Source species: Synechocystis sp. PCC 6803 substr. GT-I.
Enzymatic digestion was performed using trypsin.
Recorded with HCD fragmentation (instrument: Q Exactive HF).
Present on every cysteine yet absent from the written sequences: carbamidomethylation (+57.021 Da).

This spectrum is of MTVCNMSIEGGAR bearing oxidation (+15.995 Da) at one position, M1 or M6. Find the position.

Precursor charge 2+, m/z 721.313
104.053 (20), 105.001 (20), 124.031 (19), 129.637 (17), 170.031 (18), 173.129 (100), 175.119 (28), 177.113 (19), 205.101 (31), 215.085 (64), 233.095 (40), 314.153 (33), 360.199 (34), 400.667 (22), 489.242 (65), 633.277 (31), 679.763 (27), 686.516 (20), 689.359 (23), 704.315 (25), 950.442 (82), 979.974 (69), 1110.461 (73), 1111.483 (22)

The modified site is M6, giving MTVCNM(ox)SIEGGAR. Looking at b2 at 233.095, y9 at 950.442 and y10 at 1110.461, the match is with M6, not with M1.

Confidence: firm
Labelled peaks:
y1: 175.119
y4: 360.199
y5: 489.242
y7: 689.359
y9: 950.442
y10: 1110.461
b2: 233.095
b2-H2O: 215.085
b3-H2O: 314.153
a2: 205.101
imm M: 104.053